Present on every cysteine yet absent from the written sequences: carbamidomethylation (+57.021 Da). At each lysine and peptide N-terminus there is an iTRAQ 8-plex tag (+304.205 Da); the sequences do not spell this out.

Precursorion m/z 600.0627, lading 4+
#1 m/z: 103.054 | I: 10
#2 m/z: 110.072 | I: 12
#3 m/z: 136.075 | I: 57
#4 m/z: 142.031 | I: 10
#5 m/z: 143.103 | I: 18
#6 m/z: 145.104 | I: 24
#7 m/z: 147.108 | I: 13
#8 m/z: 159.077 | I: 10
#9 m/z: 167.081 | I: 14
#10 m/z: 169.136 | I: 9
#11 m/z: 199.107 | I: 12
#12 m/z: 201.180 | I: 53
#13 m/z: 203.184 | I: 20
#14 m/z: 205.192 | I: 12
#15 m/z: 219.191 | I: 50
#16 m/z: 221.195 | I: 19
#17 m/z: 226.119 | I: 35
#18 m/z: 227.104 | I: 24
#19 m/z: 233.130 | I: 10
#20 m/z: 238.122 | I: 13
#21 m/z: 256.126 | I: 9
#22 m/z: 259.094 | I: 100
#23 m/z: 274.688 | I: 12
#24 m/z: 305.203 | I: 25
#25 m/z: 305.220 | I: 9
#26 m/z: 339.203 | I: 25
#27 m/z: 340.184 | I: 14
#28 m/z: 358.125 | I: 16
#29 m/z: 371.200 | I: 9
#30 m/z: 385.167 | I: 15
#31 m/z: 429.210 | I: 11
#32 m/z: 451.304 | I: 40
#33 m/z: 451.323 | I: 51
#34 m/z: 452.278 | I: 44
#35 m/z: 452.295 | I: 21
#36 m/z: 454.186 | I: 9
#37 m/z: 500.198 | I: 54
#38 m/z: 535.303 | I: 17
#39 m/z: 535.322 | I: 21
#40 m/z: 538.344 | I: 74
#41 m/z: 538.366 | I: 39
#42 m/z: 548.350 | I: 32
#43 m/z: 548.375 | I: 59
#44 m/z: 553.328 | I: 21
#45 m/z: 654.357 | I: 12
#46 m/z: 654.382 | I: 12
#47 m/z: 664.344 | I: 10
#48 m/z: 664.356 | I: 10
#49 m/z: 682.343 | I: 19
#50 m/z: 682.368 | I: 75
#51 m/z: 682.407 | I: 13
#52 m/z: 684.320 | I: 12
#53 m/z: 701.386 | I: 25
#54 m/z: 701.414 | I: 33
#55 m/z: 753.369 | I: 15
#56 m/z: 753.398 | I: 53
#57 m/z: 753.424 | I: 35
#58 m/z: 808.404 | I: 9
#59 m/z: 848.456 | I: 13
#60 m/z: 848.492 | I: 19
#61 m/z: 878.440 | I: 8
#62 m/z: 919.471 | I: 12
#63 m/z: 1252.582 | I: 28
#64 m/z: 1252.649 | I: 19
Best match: FTEAPSAEDLALFYSK, probability 99%
Chemical formula: C97[13C]14H169N23[15N]2O33
Precursor mass error: -21.2 ppm
Bond coverage: 9 of 15
Residues the ladder does not order: P5-D9, L10-L12
Assigned peaks:
451.323	y1
538.344	y2
701.414	y3
848.492	y4
452.278	b1
553.328	b2
682.368	b3
753.398	b4
1252.582	b9
535.322	b2-H2O
664.356	b3-H2O
919.471	b6-H2O
654.382	a3
256.126	int APS
385.167	int EAPS
500.198	int PSAED
136.075	immonium Y

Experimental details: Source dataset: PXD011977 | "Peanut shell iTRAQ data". Organism(s): Arachis hypogaea. Recorded for this sample: run type: fraction series; material: shell; extract: high-pH reversed-phase peptide fraction; itraq channels: mixed treatment conditions. Digested with trypsin. Data were collected on TripleTOF 5600.